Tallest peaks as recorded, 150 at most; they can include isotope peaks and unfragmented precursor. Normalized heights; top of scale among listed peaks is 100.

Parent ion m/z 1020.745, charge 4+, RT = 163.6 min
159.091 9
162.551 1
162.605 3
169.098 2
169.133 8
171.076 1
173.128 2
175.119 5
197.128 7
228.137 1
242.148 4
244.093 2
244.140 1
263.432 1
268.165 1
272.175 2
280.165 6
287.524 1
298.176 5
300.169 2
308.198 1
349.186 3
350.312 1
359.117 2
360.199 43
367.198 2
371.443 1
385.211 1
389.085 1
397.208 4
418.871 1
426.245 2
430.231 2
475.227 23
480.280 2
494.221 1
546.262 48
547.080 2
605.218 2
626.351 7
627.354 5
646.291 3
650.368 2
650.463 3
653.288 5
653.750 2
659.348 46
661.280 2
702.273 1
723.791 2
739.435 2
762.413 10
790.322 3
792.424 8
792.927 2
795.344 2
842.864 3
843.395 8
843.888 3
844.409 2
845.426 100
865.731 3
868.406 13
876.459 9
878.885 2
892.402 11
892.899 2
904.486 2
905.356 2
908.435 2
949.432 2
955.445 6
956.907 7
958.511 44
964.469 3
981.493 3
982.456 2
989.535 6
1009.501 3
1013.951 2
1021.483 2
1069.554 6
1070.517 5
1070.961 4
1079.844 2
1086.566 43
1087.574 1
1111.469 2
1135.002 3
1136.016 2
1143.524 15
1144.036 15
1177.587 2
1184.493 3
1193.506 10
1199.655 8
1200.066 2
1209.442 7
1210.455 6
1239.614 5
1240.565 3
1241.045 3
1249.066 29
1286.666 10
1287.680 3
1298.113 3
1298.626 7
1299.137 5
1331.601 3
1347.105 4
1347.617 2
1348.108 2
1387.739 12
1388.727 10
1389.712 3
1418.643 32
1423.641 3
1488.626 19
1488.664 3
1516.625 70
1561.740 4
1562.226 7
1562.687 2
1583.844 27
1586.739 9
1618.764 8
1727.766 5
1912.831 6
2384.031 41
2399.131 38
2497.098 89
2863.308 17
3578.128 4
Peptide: SRS(ph)IHEDC(cam)SGPPLPAVELNEDLPVTSLQIWLADGQR, probability 75% / S(ph)RSIHEDC(cam)SGPPLPAVELNEDLPVTSLQIWLADGQR, probability 20%
The site of the modification is ambiguous.
Explained peaks (first sequence): immonium W (159.091), internal PA (169.098), internal PV-CO (169.133), y1 (175.119), internal PV (197.128), internal LN (228.137), internal LQ (242.148), internal NE (244.093), b2 (244.140), internal PAV (268.165), internal IW-CO (272.175), internal PVT-H2O (280.165), internal PVT (298.176), internal IW (300.169), internal PPL (308.198), internal NED (359.117), y3 (360.199), internal PVTS (385.211), internal PAVE (397.208), b4-H3PO4 (426.245), internal TSLQ (430.231), y4 (475.227), y5 (546.262), b10++ (605.218), internal PVTSLQ (626.351), internal PVTSLQ isotope (627.354), b12-H3PO4++ (653.288), b11++ (653.750), y6 (659.348), b5 (661.280), b12++ (702.273), b6 (790.322), y14++ (792.424), y14++ isotope (792.927), b21+++ (795.344), b15++ (842.864), b16-H3PO4++ (843.395), y7 (845.426), b16++ (892.402), b16++ isotope (892.899), b7 (905.356), b17++ (956.907), y8 (958.511), b18-H3PO4++ (964.469), y9-NH3 (1069.554), y9 (1086.566), y9 isotope (1087.574), b10-H3PO4 (1111.469), b20++ (1135.002), b21-H3PO4++ (1143.524), b21-H3PO4++ isotope (1144.036), y10 (1199.655), b22-H3PO4++ (1200.066), b10 (1209.442), b10 isotope (1210.455), b22-NH3++ (1240.565), b22++ (1249.066), y11 (1286.666), y11 isotope (1287.680), b24-H3PO4++ (1298.113), b24-H3PO4++ isotope (1298.626), b24-H3PO4++ 2nd isotope (1299.137), b24++ (1347.105), b24++ isotope (1347.617), b24++ 2nd isotope (1348.108), y12 (1387.739), b13-H3PO4 (1418.643), a13 (1488.626), b13 (1516.625), b28++ (1561.740), y14 (1583.844), b15-H3PO4 (1586.739), b17 (1912.831), b21 (2384.031), b22-H3PO4 (2399.131), b22 (2497.098), b26-H2O (2863.308)

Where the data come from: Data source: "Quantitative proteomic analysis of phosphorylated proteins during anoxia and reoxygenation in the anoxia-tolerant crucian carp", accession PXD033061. The sample was obtained from Carassius carassius. Experimental condition: material: brain; extract: phosphopeptides (TiO2 enrichment). Enzyme: trypsin. For these measurements the instrument was Q Exactive.